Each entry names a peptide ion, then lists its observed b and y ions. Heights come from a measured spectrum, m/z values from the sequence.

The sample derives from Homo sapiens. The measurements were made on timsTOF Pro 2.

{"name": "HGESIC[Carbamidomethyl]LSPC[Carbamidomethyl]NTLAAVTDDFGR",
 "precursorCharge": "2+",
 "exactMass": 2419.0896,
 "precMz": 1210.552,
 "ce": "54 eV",
 "moz": [494.236, 524.246, 609.263, 684.277, 797.361, 880.416, 884.393, 951.453, 981.446, 1165.585],
 "y": [94, 100, 100, 52, 40, 80, 62, 36, 75, 54],
 "ann": ["y4", "b5", "y5", "b6", "b7", "y8", "b8", "y9", "b9", "y11"]}

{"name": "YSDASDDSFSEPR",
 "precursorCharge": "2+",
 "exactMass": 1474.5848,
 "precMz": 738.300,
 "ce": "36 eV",
 "moz": [272.172, 366.130, 437.167, 488.246, 524.199, 635.315, 639.226, 722.347, 754.253, 837.374, 952.401, 1039.433, 1110.470, 1204.428, 1225.497, 1312.529],
 "y": [55, 66, 70, 33, 67, 52, 45, 100, 66, 67, 44, 33, 49, 76, 55, 59],
 "ann": ["y2", "b3", "b4", "y4", "b5", "y5", "b6", "y6", "b7", "y7", "y8", "y9", "y10", "b11", "y11", "y12"]}

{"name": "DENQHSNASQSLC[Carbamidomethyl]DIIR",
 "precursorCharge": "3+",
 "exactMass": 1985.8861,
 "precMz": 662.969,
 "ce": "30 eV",
 "moz": [245.077, 413.160, 448.678, 487.178, 502.763, 516.314, 546.279, 556.224, 581.798, 599.740, 624.237, 676.345, 711.269, 789.429, 814.894, 825.312, 871.916, 876.461, 896.349, 936.437, 983.381, 1004.519, 1091.551],
 "y": [54, 57, 51, 59, 80, 59, 83, 72, 88, 69, 65, 100, 71, 56, 70, 72, 46, 75, 26, 70, 57, 51, 33],
 "ann": ["b2", "b7^2", "b8^2", "b4", "y8^2", "y4", "y9^2", "b10^2", "y10^2", "b11^2", "b5", "y5", "b6", "y6", "y14^2", "b7", "y15^2", "y7", "b8", "y16^2", "b9", "y8", "y9"]}

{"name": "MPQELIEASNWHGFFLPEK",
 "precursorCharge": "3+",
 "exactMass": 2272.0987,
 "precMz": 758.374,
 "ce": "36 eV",
 "moz": [357.159, 373.208, 486.202, 487.758, 599.286, 633.361, 712.370, 747.346, 780.429, 781.375, 820.880, 837.451, 837.917, 841.412, 894.414, 894.459, 912.450, 950.956, 974.509, 999.482, 1071.536, 1160.589, 1361.664, 1432.701],
 "y": [43, 65, 100, 94, 63, 28, 27, 37, 50, 68, 70, 34, 6, 30, 67, 86, 37, 40, 43, 37, 58, 29, 43, 34],
 "ann": ["b3", "y3", "b4", "y8^2", "b5", "y5", "b6", "b13^2", "y6", "y13^2", "b14^2", "y7", "y14^2", "b7", "b15^2", "y15^2", "b8", "b16^2", "y8", "b9", "y18^2", "y9", "y11", "y12"]}

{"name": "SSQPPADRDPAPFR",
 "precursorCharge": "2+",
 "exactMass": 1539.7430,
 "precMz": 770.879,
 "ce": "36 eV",
 "moz": [587.330, 858.458, 954.428, 1051.480, 1122.517, 1366.639],
 "y": [100, 37, 65, 28, 44, 15],
 "ann": ["y5", "y7", "b9", "b10", "b11", "b13"]}

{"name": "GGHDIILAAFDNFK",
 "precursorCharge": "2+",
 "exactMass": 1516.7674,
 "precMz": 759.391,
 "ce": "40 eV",
 "moz": [294.181, 367.136, 408.224, 480.220, 523.251, 593.304, 670.320, 706.388, 741.357, 812.394, 848.462, 925.478, 1038.562, 1110.558, 1151.646],
 "y": [33, 96, 30, 66, 42, 55, 47, 48, 100, 62, 56, 73, 56, 40, 41],
 "ann": ["y2", "b4", "y3", "b5", "y4", "b6", "y5", "b7", "y6", "y7", "b9", "y8", "y9", "b11", "y10"]}

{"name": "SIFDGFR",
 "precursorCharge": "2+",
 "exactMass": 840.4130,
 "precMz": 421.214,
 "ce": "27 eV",
 "moz": [348.192, 379.209, 494.236, 641.304, 754.388],
 "y": [55, 71, 100, 84, 42],
 "ann": ["b3", "y3", "y4", "y5", "y6"]}